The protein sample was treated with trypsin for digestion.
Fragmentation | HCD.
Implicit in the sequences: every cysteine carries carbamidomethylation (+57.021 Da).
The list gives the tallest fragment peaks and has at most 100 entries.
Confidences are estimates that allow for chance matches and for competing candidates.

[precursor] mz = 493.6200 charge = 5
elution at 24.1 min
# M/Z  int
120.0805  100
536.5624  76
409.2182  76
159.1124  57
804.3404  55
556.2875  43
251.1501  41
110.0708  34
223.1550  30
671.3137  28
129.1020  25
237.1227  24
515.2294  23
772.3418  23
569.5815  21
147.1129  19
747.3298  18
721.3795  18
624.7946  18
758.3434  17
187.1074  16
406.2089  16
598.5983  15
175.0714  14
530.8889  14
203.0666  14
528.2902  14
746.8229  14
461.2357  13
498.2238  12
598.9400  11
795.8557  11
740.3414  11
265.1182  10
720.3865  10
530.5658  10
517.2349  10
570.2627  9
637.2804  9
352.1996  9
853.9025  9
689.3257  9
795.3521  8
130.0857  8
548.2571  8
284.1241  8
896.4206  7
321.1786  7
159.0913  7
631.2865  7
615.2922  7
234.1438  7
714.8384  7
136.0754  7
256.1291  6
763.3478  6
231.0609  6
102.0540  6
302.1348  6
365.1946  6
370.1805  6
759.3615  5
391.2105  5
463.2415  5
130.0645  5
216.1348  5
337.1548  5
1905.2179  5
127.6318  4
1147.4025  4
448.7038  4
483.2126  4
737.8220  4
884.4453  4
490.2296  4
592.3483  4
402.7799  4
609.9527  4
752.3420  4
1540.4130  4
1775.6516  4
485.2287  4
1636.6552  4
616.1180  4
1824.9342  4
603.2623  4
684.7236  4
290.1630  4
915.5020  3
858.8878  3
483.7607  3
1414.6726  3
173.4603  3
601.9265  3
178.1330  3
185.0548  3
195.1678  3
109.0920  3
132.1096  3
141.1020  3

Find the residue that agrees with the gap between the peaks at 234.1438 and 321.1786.
The interval measures 87.0348 and matches serine (S), residue mass 87.0320.

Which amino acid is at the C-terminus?
Residue: lysine (K).

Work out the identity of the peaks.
{"120.0805": "imm. F", "536.5624": "y14+++", "409.2182": "b4", "159.1124": "SV-CO internal", "804.3404": "y14++", "556.2875": "b5", "251.1501": "b2", "110.0708": "imm. H", "223.1550": "a2", "671.3137": "b6", "129.1020": "y1-H2O", "772.3418": "y14-CH4SO++", "569.5815": "y15+++", "147.1129": "y1", "747.3298": "y13++ isotope", "624.7946": "y11++", "758.3434": "b7", "187.1074": "SV internal", "598.5983": "y16+++", "175.0714": "SS internal", "203.0666": "DS internal", "528.2902": "a5", "746.8229": "y13++", "498.2238": "y13+++", "740.3414": "b7-H2O", "517.2349": "y9++", "352.1996": "b3", "689.3257": "y12++", "130.0857": "y1-NH3", "284.1241": "DSV-H2O internal", "321.1786": "y3", "615.2922": "y5", "234.1438": "y2", "231.0609": "DD internal", "102.0540": "imm. E", "302.1348": "DSV internal", "391.2105": "b4-H2O", "216.1348": "y2-H2O", "448.7038": "y8++", "737.8220": "y13-H2O++", "752.3420": "y6", "485.2287": "y9-CH4SO++", "185.0548": "DS-H2O internal"}

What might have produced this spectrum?
HITGFDSVDDESKHSGHM[Oxidation]FSSK
Certainty: 99%

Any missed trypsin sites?
missed=1; after K13.

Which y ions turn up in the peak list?
y1, y2, y3, y5, y6, y8, y9, y11, y12, y13, y14, y15 and y16.

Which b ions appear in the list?
b2, b3, b4, b5, b6 and b7.

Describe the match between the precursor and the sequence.
The m/z should be 493.6225 in theory, so the error is -5.1 ppm.